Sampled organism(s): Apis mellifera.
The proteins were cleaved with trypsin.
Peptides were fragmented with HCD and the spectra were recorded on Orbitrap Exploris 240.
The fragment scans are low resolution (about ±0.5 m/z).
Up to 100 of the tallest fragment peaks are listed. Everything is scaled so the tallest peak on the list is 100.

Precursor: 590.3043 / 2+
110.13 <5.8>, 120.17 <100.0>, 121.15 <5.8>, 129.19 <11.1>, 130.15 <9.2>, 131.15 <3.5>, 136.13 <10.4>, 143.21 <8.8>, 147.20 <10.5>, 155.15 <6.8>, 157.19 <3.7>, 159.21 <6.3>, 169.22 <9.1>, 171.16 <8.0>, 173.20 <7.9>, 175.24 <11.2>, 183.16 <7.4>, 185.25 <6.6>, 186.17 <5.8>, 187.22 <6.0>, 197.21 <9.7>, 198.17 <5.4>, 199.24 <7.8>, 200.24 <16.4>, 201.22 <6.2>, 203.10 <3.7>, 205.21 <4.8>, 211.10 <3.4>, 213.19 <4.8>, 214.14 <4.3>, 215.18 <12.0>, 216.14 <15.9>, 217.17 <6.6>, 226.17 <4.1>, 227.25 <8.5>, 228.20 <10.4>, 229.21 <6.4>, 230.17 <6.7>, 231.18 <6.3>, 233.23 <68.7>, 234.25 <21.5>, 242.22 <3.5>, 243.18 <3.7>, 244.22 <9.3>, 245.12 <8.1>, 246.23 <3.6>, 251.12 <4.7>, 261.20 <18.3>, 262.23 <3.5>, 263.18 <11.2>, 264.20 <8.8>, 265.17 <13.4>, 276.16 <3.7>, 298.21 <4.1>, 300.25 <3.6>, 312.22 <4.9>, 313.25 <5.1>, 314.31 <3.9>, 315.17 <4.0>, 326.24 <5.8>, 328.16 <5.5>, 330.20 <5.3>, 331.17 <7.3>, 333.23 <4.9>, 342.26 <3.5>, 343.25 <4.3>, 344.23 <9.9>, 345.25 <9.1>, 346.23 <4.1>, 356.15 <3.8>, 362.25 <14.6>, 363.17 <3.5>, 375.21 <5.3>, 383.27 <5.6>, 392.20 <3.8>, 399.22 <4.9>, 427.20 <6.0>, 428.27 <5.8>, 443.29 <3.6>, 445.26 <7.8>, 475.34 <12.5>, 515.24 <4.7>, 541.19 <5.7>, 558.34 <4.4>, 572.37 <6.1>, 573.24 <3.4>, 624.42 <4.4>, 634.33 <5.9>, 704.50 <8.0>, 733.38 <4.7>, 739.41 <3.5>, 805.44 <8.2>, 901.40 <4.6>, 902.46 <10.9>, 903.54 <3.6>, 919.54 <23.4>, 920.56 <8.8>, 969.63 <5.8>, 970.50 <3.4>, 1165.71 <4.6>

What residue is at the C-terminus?
Lysine [K].

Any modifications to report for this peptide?
No modification to report.

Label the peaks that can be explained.
147.20 is y1 +K | 362.25 is y3 +QS | 475.34 is y4 +L | 704.50 is y6 +ND | 805.44 is y7 +T | 919.54 is y8 +N | 261.20 is b2 +FL | 375.21 is b3 +N | 129.19 is y1-H2O | 216.14 is y2-H2O | 344.23 is y3-H2O | 901.40 is y8-H2O | 902.46 is y8-NH3 | 243.18 is b2-H2O | 244.22 is b2-NH3 | 233.23 is a2 | 363.17 is y3 isotope | 903.54 is y8-NH3 isotope | 920.56 is y8 isotope

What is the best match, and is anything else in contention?
FLNTNDLQSK (confidence 99%)

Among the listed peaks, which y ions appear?
y1, y3, y4, y6, y7 and y8.